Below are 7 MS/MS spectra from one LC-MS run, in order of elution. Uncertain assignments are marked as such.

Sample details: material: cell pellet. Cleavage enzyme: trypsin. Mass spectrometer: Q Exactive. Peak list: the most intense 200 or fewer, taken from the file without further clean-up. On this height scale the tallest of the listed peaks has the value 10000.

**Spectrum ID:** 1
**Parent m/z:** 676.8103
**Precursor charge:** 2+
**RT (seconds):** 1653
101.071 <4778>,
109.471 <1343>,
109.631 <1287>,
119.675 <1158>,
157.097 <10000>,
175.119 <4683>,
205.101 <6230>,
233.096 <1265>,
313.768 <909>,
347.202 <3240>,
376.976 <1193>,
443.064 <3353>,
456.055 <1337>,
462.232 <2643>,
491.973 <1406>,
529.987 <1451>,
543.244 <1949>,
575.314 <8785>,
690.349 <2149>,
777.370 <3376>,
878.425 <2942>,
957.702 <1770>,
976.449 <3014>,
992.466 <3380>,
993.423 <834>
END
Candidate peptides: unknown

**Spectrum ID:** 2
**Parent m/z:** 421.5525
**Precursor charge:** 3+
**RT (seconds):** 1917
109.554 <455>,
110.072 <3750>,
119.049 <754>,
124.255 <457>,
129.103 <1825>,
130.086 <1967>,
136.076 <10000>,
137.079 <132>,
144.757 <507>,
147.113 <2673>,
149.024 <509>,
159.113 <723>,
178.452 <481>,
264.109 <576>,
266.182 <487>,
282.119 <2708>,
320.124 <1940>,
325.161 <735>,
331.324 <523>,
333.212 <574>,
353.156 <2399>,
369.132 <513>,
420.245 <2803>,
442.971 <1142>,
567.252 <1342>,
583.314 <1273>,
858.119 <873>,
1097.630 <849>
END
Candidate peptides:
1. SGHAVDIYSSVK	confident
Peak labels: 136.076: immonium Y | 110.072: immonium H | 282.119: b3 | 147.113: y1 | 353.156: b4 | 130.086: y1-NH3 | 129.103: y1-H2O | 567.252: b6 | 583.314: y5 | 325.161: a4 | 264.109: b3-H2O | 333.212: y3 | 137.079: immonium Y+i

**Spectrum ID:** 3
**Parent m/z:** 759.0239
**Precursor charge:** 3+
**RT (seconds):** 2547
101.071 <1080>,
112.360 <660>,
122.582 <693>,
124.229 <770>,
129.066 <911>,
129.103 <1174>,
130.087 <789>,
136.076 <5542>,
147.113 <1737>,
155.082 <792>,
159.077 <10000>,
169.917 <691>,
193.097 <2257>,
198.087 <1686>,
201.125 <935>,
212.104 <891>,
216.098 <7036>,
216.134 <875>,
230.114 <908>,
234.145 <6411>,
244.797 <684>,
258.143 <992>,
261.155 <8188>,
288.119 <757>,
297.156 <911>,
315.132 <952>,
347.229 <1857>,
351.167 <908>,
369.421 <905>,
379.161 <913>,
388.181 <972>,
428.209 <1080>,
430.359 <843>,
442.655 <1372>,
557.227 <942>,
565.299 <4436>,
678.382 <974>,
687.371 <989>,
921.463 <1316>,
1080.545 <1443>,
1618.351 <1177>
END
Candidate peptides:
1. SAGYNTSSQATGASAENISMISK	probable
Peak labels: 159.077: b2 | 216.098: b3 | 234.145: y2 | 136.076: immonium Y | 565.299: y5 | 347.229: y3 | 147.113: y1 | 198.087: b3-H2O | 921.463: y8 | 129.103: y1-H2O | 101.071: immonium Q | 678.382: y6 | 388.181: int(SQAT) | 315.132: int(AEN) | 201.125: int(IS) | 379.161: b4 | 129.066: int(AG) | 351.167: a4 | 230.114: int(ATG) | 212.104: int(ATG-H2O) | 216.134: y2-H2O | 130.087: y1-NH3 | 288.119: int(SAE)

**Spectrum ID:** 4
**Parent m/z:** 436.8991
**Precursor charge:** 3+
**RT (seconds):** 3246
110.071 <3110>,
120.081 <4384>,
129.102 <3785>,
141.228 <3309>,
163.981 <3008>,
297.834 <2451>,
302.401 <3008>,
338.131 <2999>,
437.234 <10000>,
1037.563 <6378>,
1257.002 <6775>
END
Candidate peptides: no confident match

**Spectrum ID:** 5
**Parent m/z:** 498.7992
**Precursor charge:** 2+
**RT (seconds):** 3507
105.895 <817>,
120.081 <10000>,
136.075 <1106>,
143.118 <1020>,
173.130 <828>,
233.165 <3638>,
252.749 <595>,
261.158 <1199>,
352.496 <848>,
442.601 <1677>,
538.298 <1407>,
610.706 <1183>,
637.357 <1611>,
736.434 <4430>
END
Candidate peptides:
1. FLVVSLYR	probable
Peak labels: 120.081: immonium F | 736.434: y6 | 233.165: a2 | 637.357: y5 | 538.298: y4 | 261.158: b2 | 136.075: immonium Y

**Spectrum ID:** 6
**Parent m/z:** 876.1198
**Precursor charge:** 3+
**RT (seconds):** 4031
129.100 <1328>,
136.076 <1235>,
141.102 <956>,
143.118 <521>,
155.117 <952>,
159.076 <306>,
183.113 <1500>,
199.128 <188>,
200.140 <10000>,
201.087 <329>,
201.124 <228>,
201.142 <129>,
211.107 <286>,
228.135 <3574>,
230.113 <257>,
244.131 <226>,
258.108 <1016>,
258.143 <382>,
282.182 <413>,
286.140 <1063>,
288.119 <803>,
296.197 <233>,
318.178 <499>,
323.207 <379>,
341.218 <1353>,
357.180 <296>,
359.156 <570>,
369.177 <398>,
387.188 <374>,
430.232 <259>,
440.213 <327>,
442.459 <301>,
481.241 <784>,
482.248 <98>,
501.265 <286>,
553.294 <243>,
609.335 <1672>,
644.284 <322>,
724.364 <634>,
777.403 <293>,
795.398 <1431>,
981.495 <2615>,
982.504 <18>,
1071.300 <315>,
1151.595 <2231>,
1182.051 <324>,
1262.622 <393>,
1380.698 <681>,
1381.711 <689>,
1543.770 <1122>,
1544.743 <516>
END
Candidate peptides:
1. NLLDGLTGEAVYTQGISVADKYGNK	probable
Peak labels: 200.140: a2 | 228.135: b2 | 981.495: y9 | 1151.595: y11 | 609.335: y5 | 183.113: int(IS-H2O) | 795.398: y7 | 341.218: b3 | 136.076: immonium Y | 1543.770: y14 | 286.140: int(LDG) | 258.108: int(GEA) | 288.119: int(TGE) | 481.241: y4 | 1381.711: y13+i | 1380.698: y13 | 724.364: y6 | 359.156: int(TGEA) | 318.178: y3 | 1262.622: y12-NH3 | 258.143: int(GIS) | 323.207: b3-H2O | 387.188: int(DGLT) | 201.087: int(EA) | 159.076: int(TG) | 777.403: y7-H2O | 211.107: b2-NH3 | 230.113: int(TQ) | 201.124: int(IS) | 244.131: y2-NH3 | 201.142: a2+i | 482.248: y4+i | 982.504: y9+i

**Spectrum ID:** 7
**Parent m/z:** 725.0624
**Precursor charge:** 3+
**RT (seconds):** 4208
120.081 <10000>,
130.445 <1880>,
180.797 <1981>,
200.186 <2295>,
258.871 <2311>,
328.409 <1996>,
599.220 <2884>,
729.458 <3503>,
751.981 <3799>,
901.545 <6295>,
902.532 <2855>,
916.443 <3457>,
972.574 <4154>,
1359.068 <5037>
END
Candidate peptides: no confident match